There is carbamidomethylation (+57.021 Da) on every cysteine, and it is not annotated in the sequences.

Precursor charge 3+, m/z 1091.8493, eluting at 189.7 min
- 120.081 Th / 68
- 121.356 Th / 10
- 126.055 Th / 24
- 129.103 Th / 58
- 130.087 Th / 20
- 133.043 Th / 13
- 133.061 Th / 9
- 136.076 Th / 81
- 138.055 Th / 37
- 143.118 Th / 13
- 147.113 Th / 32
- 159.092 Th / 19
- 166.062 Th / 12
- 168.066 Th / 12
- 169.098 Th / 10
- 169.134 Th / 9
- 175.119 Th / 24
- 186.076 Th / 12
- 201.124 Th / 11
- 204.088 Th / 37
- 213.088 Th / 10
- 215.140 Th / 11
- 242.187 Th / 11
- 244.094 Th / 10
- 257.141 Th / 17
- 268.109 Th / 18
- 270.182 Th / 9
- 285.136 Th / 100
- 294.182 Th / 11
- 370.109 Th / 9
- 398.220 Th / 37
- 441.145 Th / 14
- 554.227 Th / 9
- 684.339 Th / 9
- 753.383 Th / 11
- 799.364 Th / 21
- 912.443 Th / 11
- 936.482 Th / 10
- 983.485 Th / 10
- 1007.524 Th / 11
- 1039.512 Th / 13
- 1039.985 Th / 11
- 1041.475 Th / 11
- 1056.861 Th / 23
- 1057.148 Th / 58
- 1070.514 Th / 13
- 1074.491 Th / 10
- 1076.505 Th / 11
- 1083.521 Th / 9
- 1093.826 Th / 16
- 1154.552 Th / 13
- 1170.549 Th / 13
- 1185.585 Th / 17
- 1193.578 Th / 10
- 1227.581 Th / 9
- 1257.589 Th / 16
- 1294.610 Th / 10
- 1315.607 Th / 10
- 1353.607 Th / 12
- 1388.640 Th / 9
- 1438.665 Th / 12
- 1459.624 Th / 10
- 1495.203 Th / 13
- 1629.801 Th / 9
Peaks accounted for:
| m/z | ion |
|---|---|
| 147.113 | y1 |
| 753.383 | y7 |
| 1193.578 | y11 |
| 1353.607 | y12 |
| 1438.665 | y25^2 |
| 1495.203 | y26^2 |
| 285.136 | b2 |
| 398.220 | b3 |
| 1227.581 | b10 |
| 129.103 | y1-H2O |
| 130.087 | y1-NH3 |
| 257.141 | a2 |
| 244.094 | int. DAG |
| 120.081 | imm. F |
| 133.043 | imm. C(cam) |
| 136.076 | imm. Y |
Putative peptide: FHITFDFGYVSLDIQHCVPEDAGEYSVK
Reliability: 90%
Runners-up: none in contention
Mods: only the fixed ones; Elemental formula: C150H213N35O46S; Calculated monoisotopic mass: 3272.5125 Da; Precursor mass error: +4.2 ppm; Bond coverage: 7 of 27; Protein match: KETTIN (Bmkettin, Q8T103); Residues: 2292-2319; Order taken from the database: F1-H2, T4-V10, S11-H16, V18-D21, A22-V27

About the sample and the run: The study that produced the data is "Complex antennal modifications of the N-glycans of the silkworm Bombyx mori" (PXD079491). Species: Bombyx mori. Conditions of this sample: extract: HILIC glycopeptide enrichment, trypsin in-solution digest. Digestion was done with trypsin. Acquisition: HCD on Q Exactive HF.